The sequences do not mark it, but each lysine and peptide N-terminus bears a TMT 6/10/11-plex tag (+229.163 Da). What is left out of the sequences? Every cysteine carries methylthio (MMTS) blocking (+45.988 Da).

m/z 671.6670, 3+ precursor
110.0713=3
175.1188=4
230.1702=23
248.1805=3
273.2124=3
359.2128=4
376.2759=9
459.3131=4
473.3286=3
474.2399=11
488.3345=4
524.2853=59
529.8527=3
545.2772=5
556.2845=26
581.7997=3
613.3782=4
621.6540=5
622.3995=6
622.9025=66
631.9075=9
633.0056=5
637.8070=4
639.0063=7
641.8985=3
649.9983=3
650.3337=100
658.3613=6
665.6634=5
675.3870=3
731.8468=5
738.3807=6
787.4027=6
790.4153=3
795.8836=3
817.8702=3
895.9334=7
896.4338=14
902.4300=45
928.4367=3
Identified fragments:
- 230.1702: intact tag
- 359.2128: b1
- 376.2759: y1
- 459.3131: y2-CH4SO
- 474.2399: b2
- 524.2853: y7-CH4SO(2+)
- 545.2772: b3
- 556.2845: y7(2+)
- 637.8070: b9(2+)
- 650.3337: precursor-CH4SO(3+)
- 658.3613: b4
- 665.6634: precursor-H2O(3+)
- 675.3870: y4-CH4SO
- 787.4027: b5
- 790.4153: y5-CH4SO
- 902.4300: b6
Best match: EDALEDTRDSEM(+15.99)K 99%
Chemical formula: C76[13C]8H139N19[15N]2O33S
Calculated mass: 2011.9774 Da
Bond coverage: 8 of 12
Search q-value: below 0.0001
Source protein: Clusterin (Clu, Q06890)
Taxon: Mus musculus
Measured neutral mass: 2011.979 Da
Order not fixed by the main ion series: T7-D9, S10-M12

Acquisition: The sample was taken from Mus musculus. Sample details: strain: C57BL/6J; material: quadriceps muscle; extract: TiO2 phosphopeptide enrichment (acetyl-lysine flow-through); sex: male; mixed groups: young, aged, aged + Corylin, pooled reference. Cleavage enzyme: trypsin. Spectrometer: Orbitrap Fusion Lumos.